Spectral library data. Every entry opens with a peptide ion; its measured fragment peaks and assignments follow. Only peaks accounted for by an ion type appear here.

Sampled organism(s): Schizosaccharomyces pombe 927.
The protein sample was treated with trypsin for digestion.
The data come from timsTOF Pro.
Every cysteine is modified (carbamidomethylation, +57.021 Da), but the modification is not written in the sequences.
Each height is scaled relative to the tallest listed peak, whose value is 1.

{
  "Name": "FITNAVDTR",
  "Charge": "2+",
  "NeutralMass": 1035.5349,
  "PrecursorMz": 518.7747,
  "peakList": [[276.166,0.098,"y2"],[362.214,0.054,"b3"],[391.199,0.328,"y3"],[561.298,0.155,"y5"],[675.346,0.274,"y6"],[759.361,0.089,"y7-17"],[776.389,1.000,"y7"],[889.479,0.069,"y8"]]
}
Confidence in the match: 99%

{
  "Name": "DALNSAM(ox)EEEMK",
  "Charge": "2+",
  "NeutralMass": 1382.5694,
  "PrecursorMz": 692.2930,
  "peakList": [[414.190,0.224,"b4"],[534.195,0.247,"y9-17^2+"],[536.247,0.360,"y4"],[665.286,0.444,"y5"],[683.781,0.256,"parent-17^2+"],[748.317,0.188,"y6-64"],[812.316,0.524,"y6"],[819.358,0.314,"y7-64"],[883.363,0.253,"y7"],[970.389,1.000,"y8"],[1020.435,0.476,"y9-64"],[1084.431,0.382,"y9"]]
}
Confidence in the match: 99%

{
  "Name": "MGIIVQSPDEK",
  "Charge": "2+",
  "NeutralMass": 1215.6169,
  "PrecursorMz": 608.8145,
  "peakList": [[302.153,0.346,"b3"],[488.237,0.744,"y4"],[514.298,0.190,"b5"],[575.273,0.766,"y5"],[703.324,0.631,"y6"],[802.402,1.000,"y7"],[915.489,0.397,"y8"]]
}
Confidence in the match: 99%

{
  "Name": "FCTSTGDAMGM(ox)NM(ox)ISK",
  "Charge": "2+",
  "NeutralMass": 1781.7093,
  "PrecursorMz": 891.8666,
  "peakList": [[280.113,0.303,"a2"],[308.103,0.713,"b2"],[409.155,0.231,"b3"],[478.180,0.465,"b4-18"],[496.185,0.229,"b4"],[579.226,0.246,"b5-18"],[608.308,0.527,"y5"],[755.348,0.495,"y6"],[812.362,1.000,"y7"],[879.402,0.447,"y8-64"],[943.408,0.214,"y8"],[950.439,0.177,"y9-64"],[1014.430,0.244,"y9"],[1186.495,0.546,"y11"],[1287.537,0.254,"y12"],[1374.578,0.264,"y13"]]
}
Confidence in the match: 99%

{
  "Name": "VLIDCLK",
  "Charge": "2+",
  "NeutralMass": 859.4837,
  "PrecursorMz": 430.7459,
  "peakList": [[389.151,0.291,"internal IDC"],[420.226,0.191,"y3"],[441.264,0.049,"b4"],[502.231,0.077,"internal LIDC"],[518.229,0.039,"y4-17"],[535.256,0.452,"y4"],[648.337,1.000,"y5"],[761.428,0.387,"y6"]]
}
Confidence in the match: 98%

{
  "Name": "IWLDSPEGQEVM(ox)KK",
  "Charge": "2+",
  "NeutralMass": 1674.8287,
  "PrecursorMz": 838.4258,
  "peakList": [[272.175,0.232,"a2"],[300.173,0.278,"b2"],[412.180,0.041,"internal PEGQ"],[413.253,0.109,"b3"],[415.200,0.107,"internal WLD"],[422.248,0.080,"y3"],[521.311,0.120,"y4"],[528.278,0.098,"b4"],[574.782,0.038,"y10^2+"],[586.353,0.043,"y5-64"],[597.306,0.037,"b5-18"],[615.311,0.045,"b5"],[650.352,0.117,"y5"],[781.895,0.073,"y13^2+"],[835.438,0.139,"y7"],[997.536,0.146,"y9-64"],[1061.536,0.403,"y9"],[1084.560,0.111,"y10-64"],[1148.574,0.035,"y10"],[1263.596,0.190,"y11"],[1376.670,0.454,"y12"],[1544.727,0.096,"y13-18"],[1675.832,1.000,"parent"]]
}
Confidence in the match: 99%